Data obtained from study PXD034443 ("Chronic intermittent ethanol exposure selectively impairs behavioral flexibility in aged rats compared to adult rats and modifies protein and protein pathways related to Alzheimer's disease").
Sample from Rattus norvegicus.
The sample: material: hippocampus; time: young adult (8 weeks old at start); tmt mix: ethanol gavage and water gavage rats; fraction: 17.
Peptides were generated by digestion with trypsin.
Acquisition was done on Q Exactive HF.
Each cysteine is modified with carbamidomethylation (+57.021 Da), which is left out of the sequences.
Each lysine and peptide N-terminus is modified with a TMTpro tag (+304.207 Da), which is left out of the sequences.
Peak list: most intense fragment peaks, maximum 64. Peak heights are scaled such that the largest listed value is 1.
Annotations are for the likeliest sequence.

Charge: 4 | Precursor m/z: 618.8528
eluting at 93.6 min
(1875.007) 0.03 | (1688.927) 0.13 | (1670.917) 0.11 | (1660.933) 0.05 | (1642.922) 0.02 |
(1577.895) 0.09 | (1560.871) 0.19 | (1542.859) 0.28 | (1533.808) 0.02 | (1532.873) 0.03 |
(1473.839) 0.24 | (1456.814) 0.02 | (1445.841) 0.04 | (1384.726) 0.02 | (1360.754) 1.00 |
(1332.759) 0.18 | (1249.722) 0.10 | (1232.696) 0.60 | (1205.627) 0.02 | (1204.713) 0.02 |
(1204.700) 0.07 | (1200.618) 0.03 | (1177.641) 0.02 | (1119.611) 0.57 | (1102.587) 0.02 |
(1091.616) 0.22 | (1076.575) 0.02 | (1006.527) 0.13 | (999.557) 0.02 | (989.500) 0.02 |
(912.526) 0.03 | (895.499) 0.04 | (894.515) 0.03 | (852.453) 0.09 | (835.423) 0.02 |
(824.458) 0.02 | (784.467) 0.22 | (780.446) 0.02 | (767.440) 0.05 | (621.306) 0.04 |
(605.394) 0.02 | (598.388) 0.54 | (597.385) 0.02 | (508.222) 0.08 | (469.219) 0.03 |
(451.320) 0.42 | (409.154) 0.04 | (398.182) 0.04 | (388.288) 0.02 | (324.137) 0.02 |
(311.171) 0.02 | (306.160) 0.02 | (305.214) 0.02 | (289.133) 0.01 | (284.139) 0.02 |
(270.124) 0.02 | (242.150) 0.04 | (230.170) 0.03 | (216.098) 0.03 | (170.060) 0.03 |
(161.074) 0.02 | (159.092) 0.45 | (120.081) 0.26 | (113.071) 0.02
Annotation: 451.320 y1 +K; 598.388 y2 +F; 784.467 y3 +W; 912.526 y4 +Q; 999.557 y5 +S; 852.453 b4; 1006.527 b6 +PG; 1119.611 b7 +I; 1232.696 b8 +L; 1360.754 b9 +Q; 1473.839 b10 +L; 1560.871 b11 +S; 1688.927 b12 +Q; 1875.007 b13 +W; 767.440 y3-NH3; 894.515 y4-H2O; 895.499 y4-NH3; 835.423 b4-NH3; 989.500 b6-NH3; 1102.587 b7-NH3; 1456.814 b10-NH3; 1542.859 b11-H2O; 1670.917 b12-H2O; 824.458 a4; 1091.616 a7; 1204.700 a8; 1332.759 a9; 1445.841 a10; 1532.873 a11; 1660.933 a12; 216.098 int(SQ); 242.150 int(LQ); 120.081 immonium F; 159.092 immonium W; 305.214 tag ion
Peptide call: DRFEPGILQLSQWFK
Certainty: 99%
Other possibilities: none found
Calculated monoisotopic mass: 2471.3822 Da
Precursor error: -0.0 ppm
Bond coverage: 10 of 14
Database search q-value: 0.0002
Neutral mass: 2471.382 Da